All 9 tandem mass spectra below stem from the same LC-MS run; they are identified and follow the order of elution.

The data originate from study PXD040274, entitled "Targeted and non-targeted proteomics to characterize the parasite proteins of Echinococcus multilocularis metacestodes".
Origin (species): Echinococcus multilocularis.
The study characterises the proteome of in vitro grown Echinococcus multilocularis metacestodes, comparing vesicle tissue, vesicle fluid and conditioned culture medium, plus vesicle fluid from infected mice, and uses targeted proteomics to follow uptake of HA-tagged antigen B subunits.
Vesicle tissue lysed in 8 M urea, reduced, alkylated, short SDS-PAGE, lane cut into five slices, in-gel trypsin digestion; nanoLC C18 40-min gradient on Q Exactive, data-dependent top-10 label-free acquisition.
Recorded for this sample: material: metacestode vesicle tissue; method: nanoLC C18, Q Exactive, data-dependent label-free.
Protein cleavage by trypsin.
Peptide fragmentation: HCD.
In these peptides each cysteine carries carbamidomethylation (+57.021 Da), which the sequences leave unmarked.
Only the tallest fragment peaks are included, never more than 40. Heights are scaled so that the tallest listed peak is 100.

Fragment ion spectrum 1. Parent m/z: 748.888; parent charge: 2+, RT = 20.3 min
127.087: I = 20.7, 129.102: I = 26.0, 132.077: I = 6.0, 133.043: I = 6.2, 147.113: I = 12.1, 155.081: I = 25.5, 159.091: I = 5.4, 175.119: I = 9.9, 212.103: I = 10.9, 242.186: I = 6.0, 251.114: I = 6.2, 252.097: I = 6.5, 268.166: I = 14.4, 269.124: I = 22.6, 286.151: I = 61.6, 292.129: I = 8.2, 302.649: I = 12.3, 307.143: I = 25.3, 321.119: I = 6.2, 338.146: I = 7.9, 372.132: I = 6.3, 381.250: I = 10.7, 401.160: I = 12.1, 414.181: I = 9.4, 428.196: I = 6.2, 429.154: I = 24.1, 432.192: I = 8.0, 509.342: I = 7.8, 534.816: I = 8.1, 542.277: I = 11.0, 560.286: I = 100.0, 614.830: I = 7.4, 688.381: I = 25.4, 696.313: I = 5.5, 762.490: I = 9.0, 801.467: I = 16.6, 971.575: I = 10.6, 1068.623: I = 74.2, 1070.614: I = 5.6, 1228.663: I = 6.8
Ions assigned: a(2) at 127.087; y(1)-18 at 129.102; immonium C(cam) at 133.043; y(1) at 147.113; b(2) at 155.081; int(PN) at 212.103; int(IK) at 242.186; b(3)-18 at 251.114; b(3)-17 at 252.097; int(PGI) at 268.166; b(3) at 269.124; y(2) at 307.143; int(PNC) at 372.132; int(PGII) at 381.250; a(4) at 401.160; int(PGVC) at 414.181; int(CPGI) at 428.196; b(4) at 429.154; int(PGIIK) at 509.342; y(10)(2+) at 534.816; y(5) at 560.286; y(11)(2+) at 614.830; y(6) at 688.381; b(7) at 696.313; y(7) at 801.467; y(9) at 971.575; y(10) at 1068.623; y(11) at 1228.663
Candidates: {"GPNCPGIIKPGVCK": "99%"}
Intensity explained: 77%
Bond coverage: 9 of 13
From protein: Succinate--CoA ligase [ADP/GDP-forming] subunit alpha, mitochondrial (EmuJ_001199000, A0A068XYV5)
Measured neutral mass: 1495.761 Da

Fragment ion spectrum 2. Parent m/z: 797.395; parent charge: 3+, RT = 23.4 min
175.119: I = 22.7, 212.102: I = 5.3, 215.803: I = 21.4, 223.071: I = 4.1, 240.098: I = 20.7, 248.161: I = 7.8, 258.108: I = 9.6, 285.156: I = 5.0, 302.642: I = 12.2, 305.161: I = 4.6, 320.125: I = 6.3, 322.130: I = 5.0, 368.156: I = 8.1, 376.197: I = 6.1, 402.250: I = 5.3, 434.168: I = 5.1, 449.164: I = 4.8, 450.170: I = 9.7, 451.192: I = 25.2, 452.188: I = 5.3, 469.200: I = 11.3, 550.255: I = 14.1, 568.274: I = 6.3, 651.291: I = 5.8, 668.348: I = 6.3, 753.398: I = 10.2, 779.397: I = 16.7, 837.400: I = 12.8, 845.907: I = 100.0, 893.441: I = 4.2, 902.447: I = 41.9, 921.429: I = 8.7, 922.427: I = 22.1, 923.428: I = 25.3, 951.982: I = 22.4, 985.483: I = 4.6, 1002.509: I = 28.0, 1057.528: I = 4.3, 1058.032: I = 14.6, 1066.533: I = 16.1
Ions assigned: y(1) at 175.119; b(2)-18 at 240.098; b(2) at 258.108; b(3)-18 at 368.156; y(3) at 402.250; b(4)-18 at 469.200; b(5)-18 at 568.274; y(5) at 668.348; b(7)-17 at 779.397; y(14)-17(2+) at 837.400; y(14)(2+) at 845.907; y(15)-18(2+) at 893.441; y(15)(2+) at 902.447; b(16)-17(2+) at 921.429; y(16)(2+) at 951.982; y(8) at 985.483; y(17)(2+) at 1002.509; y(18)-18(2+) at 1057.528; y(18)-17(2+) at 1058.032; y(18)(2+) at 1066.533
Candidates: {"EQQTVIPGHREESMVHELNR as its M+1 isotope": "90%"}
Intensity explained: 64%
Bond coverage: 9 of 19
From protein: Transport protein Sec61 alpha subunit (EmuJ_000793000, A0A068YDE8)
Measured neutral mass: 2389.163 Da (M+1 peak)

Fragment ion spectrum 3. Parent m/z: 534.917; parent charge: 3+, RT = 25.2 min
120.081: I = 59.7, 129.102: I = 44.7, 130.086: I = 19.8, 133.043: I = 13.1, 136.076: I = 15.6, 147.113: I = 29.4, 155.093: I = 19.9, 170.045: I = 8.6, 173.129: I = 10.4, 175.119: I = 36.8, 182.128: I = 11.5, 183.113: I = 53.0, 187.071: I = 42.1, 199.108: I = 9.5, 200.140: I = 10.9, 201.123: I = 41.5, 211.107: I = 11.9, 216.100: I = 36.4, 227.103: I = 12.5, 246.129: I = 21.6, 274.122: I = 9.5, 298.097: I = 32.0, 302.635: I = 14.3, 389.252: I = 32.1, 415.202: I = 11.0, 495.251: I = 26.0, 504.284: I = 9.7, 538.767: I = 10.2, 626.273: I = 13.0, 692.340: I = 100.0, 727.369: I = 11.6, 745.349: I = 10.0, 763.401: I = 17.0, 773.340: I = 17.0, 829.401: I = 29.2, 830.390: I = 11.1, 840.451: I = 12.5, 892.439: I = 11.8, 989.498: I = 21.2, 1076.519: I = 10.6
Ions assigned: immonium F at 120.081; immonium C(cam) at 133.043; y(1) at 175.119; b(2) at 298.097; y(3) at 389.252; y(7)(2+) at 415.202; y(4) at 504.284; b(5) at 626.273; y(6) at 692.340; a(6) at 745.349; b(6) at 773.340; y(7) at 829.401
Candidates: {"HCLTNFHGMDLTR as its M+1 isotope": "99%"}
Intensity explained: 40%
Bond coverage: 7 of 12
From protein: Small ribosomal subunit protein eS1 (EmuJ_001011600, A0A068YJF4)
Measured neutral mass: 1601.729 Da (M+1 peak)

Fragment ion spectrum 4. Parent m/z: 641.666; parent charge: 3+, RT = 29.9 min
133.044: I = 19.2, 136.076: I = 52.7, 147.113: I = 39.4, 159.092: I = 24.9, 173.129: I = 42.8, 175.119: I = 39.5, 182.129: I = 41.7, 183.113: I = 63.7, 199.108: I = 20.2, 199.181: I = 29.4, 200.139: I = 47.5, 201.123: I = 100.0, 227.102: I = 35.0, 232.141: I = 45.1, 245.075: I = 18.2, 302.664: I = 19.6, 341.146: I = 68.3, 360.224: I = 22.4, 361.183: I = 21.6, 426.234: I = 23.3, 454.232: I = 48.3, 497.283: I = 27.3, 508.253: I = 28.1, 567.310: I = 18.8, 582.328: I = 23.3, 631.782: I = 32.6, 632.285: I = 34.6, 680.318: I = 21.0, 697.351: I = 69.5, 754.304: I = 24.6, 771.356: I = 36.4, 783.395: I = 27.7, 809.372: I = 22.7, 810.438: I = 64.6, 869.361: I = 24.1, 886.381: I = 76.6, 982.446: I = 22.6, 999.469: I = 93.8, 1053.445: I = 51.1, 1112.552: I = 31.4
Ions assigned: immonium C(cam) at 133.044; y(1) at 147.113; int(PE-28) at 199.108; a(2) at 201.123; int(PE) at 227.102; int(PEN) at 341.146; y(3) at 360.224; int(PENL) at 454.232; y(4) at 497.283; b(10)-18(2+) at 567.310; b(6) at 697.351; y(6) at 771.356; y(13)(2+) at 783.395; b(7) at 810.438; y(7)-17 at 869.361; y(7) at 886.381; y(8)-17 at 982.446; y(8) at 999.469; y(9) at 1112.552
Candidates: {"DLKPENLLLDCNHNVK as its M+1 isotope": "99%"}
Intensity explained: 54%
Bond coverage: 9 of 15
Measured neutral mass: 1921.976 Da (M+1 peak)

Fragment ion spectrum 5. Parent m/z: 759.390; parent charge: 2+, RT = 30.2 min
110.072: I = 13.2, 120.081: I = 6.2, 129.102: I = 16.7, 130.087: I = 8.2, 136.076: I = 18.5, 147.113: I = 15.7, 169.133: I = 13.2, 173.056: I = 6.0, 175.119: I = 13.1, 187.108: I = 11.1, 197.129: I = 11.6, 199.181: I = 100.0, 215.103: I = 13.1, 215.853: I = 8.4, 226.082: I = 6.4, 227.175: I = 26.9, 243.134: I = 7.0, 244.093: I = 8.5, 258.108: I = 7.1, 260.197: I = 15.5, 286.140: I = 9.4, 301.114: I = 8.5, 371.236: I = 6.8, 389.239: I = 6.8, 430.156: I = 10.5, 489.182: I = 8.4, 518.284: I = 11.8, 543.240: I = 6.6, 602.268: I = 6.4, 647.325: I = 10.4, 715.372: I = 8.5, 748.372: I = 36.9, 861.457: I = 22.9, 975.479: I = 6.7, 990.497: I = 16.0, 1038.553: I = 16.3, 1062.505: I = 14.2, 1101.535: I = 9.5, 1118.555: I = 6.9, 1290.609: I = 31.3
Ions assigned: y(1)-18 at 129.102; y(1)-17 at 130.087; y(1) at 147.113; int(GD) at 173.056; a(2) at 199.181; b(2) at 227.175; int(EI) at 243.134; int(DQ) at 244.093; int(QE) at 258.108; y(2) at 260.197; int(LGD) at 286.140; int(GDQ) at 301.114; y(3) at 389.239; int(GDQE) at 430.156; int(TEEE) at 489.182; y(4) at 518.284; y(5) at 647.325; y(6) at 748.372; y(7) at 861.457; y(8) at 990.497; y(9)-17 at 1101.535; y(9) at 1118.555; y(11) at 1290.609
Candidates: {"LLGDQEITEEELK as its M+1 isotope": "99%"}
Intensity explained: 69%
Bond coverage: 10 of 12
From protein: Synaptotagmin protein 4 (A0A068Y6M1)
Measured neutral mass: 1516.765 Da (M+1 peak)

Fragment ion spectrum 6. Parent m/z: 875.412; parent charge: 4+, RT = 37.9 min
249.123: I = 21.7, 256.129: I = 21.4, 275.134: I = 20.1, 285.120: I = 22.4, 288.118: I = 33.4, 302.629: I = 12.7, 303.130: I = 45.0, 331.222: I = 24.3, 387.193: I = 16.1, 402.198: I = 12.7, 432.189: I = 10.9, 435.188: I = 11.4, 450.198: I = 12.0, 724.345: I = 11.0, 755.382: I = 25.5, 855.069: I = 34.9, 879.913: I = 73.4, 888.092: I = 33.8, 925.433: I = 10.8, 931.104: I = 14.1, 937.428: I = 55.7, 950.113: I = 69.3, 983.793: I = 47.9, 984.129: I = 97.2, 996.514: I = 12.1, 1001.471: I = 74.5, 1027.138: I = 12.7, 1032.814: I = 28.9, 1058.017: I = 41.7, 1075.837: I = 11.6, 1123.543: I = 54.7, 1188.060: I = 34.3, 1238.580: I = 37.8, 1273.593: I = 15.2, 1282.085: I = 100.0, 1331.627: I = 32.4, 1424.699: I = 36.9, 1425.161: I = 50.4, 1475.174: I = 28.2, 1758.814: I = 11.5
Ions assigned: int(FT) at 249.123; b(3)-18 at 256.129; int(TGE) at 288.118; int(SSGA) at 303.130; y(2) at 331.222; b(5) at 402.198; int(FTGE) at 435.188; y(6)-17 at 724.345; y(21)(3+) at 855.069; y(14)(2+) at 879.913; y(22)(3+) at 888.092; y(23)(3+) at 931.104; y(15)(2+) at 937.428; y(24)(3+) at 950.113; y(25)(3+) at 983.793; y(25)(3+)+i at 984.129; y(16)(2+) at 1001.471; y(26)(3+) at 1032.814; y(17)(2+) at 1058.017; b(12) at 1123.543; y(19)(2+) at 1188.060; y(20)(2+) at 1238.580; y(21)-17(2+) at 1273.593; y(21)(2+) at 1282.085; y(22)(2+) at 1331.627; y(25)(2+) at 1475.174; y(14) at 1758.814
Candidates: {"VSSGAFTGEVSTEMIKDCGCEWVILGHSERR as its M+1 isotope": "90%"}
Intensity explained: 81%
Bond coverage: 13 of 30
From protein: Triosephosphate isomerase (EmuJ_000416400, A0A068XX27)
Measured neutral mass: 3497.619 Da (M+1 peak)

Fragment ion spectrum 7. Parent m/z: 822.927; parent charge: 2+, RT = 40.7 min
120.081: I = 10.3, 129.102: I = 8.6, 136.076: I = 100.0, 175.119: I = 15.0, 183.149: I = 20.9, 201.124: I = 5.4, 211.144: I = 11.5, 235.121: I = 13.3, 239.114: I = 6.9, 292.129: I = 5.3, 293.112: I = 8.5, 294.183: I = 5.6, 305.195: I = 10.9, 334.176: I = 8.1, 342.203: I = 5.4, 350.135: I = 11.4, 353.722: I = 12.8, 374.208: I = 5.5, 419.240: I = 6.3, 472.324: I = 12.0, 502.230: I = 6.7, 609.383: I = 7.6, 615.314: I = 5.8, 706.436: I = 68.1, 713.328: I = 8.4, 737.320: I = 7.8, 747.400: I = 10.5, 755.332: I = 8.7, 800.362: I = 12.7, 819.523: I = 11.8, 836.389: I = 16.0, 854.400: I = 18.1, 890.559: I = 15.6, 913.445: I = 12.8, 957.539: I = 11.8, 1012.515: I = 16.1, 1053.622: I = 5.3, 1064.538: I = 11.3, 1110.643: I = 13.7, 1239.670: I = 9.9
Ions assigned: immonium F at 120.081; y(1)-18 at 129.102; immonium Y at 136.076; y(2) at 294.183; b(3) at 334.176; b(5)-17 at 502.230; b(6)-17 at 615.314; y(7) at 713.328; y(8) at 800.362; y(9) at 913.445; y(10) at 1012.515
Candidates: {"GLYANIVLSGGSSMFK as its M+1 isotope": "90%"}
Intensity explained: 35%
Bond coverage: 6 of 15
From protein: Actin protein 3B (EmuJ_000292600, A0A068XZE9)
Measured neutral mass: 1643.839 Da (M+1 peak)

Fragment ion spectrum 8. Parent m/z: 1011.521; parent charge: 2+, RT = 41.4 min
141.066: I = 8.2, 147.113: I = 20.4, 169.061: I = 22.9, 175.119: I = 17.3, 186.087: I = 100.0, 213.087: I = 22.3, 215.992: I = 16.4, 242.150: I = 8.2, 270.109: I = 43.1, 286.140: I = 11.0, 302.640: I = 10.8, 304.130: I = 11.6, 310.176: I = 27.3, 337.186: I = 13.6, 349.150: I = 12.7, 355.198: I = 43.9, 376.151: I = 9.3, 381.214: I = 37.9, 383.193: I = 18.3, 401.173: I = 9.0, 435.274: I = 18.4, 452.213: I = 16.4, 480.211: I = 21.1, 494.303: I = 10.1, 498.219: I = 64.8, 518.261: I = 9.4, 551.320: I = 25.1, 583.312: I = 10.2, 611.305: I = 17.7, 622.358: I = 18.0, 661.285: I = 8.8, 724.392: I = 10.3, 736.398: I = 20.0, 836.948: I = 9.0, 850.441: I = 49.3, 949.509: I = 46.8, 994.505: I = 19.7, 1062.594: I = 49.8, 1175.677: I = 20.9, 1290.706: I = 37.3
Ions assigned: y(1) at 147.113; b(2)-17 at 169.061; b(2) at 186.087; int(PD) at 213.087; int(AGI) at 242.150; int(PDG) at 270.109; int(DGI) at 286.140; y(2) at 310.176; b(3) at 349.150; int(YPD) at 376.151; y(3) at 381.214; int(PDGI) at 383.193; int(PDGID) at 498.219; y(5) at 551.320; int(PDGIDI) at 611.305; y(6) at 622.358; y(7) at 736.398; y(16)(2+) at 836.948; y(8) at 850.441; y(9) at 949.509; y(10) at 1062.594; y(11) at 1175.677; y(12) at 1290.706
Candidates: {"ANYPDGIDILVNNAGIAYK as its M+1 isotope": "99%"}
Intensity explained: 73%
Bond coverage: 13 of 18
From protein: carbonyl reductase (NADPH) (EmuJ_000113500, A0A087VYH2)
Measured neutral mass: 2021.027 Da (M+1 peak)

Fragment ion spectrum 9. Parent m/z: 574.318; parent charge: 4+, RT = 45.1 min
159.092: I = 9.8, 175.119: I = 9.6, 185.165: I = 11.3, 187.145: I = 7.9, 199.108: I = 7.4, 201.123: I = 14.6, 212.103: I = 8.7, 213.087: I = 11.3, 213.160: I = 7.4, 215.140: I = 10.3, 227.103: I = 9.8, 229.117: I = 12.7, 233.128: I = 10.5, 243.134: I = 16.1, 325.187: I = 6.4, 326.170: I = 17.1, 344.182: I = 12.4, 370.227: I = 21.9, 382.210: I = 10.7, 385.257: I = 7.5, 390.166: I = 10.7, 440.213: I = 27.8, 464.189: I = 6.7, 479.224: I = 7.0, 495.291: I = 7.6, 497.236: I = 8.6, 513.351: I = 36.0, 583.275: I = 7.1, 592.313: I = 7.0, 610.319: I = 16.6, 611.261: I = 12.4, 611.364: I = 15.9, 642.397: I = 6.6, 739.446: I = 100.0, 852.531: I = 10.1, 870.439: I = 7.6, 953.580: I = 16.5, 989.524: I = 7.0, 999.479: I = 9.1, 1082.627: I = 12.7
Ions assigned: int(VI-28) at 185.165; int(TL-28) at 187.145; int(PE-28) at 199.108; int(LD-28) at 201.123; int(GPG) at 212.103; int(DP) at 213.087; int(VI) at 213.160; int(TL) at 215.140; int(PE) at 227.103; int(LD) at 229.117; int(IE) at 243.134; b(4) at 325.187; int(LDP) at 326.170; int(IET) at 344.182; y(6)(2+) at 370.227; b(5) at 382.210; int(PYE) at 390.166; int(PGGLD) at 440.213; b(6) at 495.291; y(4) at 513.351; b(7)-18 at 592.313; b(7) at 610.319; y(5) at 642.397; y(6) at 739.446; y(7) at 852.531; b(9) at 870.439; y(8) at 953.580; b(10) at 999.479; y(9) at 1082.627
Candidates: {"LGPGGLDPYEVIETLPEPLRK as its M+1 isotope": "99%"}
Intensity explained: 82%
Bond coverage: 12 of 20
From protein: Hsp90 chaperone protein kinase-targeting subunit (EmuJ_000920400, A0A068YH70)
Measured neutral mass: 2293.243 Da (M+1 peak)